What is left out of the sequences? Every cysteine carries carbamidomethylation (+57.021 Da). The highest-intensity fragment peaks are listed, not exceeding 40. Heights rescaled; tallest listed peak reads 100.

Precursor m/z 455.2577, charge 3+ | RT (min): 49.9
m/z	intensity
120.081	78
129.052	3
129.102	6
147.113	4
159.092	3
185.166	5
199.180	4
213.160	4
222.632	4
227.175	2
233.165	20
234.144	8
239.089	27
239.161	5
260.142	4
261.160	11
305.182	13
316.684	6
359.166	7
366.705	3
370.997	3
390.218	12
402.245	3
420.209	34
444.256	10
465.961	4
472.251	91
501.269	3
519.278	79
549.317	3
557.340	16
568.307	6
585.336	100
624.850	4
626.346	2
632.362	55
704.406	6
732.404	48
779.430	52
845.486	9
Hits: {"RDSLIFLVDASK": "confident, 99%"}
PTMs: none
Molecular formula: C61H102N16O19
Calculated mass: 1362.7507 Da
Error: +0.4 ppm
Protein: X-ray repair cross-complementing protein 6 (XRCC6, P12956)
Position in protein: 35-46
Organism: Homo sapiens
Order not shown by the fragments: R1-S3
Fragment ions: 585.336 = b5 | 472.251 = b4 | 519.278 = y5 | 120.081 = F immonium | 632.362 = y6 | 779.430 = y7 | 732.404 = b6 | 420.209 = y4 | 233.165 = int(IF-CO) | 557.340 = a5 | 305.182 = y3 | 390.218 = y7(2+) | 261.160 = int(IF) | 444.256 = a4 | 845.486 = b7 | 234.144 = y2 | 359.166 = b3 | 704.406 = a6 | 129.102 = y1-H2O | 316.684 = y6(2+) | 568.307 = b5-NH3 | 185.166 = int(LV-CO) | 199.180 = int(LI-CO) | 260.142 = y5(2+) | 147.113 = y1 | 213.160 = int(LV) | 366.705 = b6(2+) | 501.269 = y5-H2O | 227.175 = int(LI)

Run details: Sample: Homo sapiens. The fragmentation method was HCD.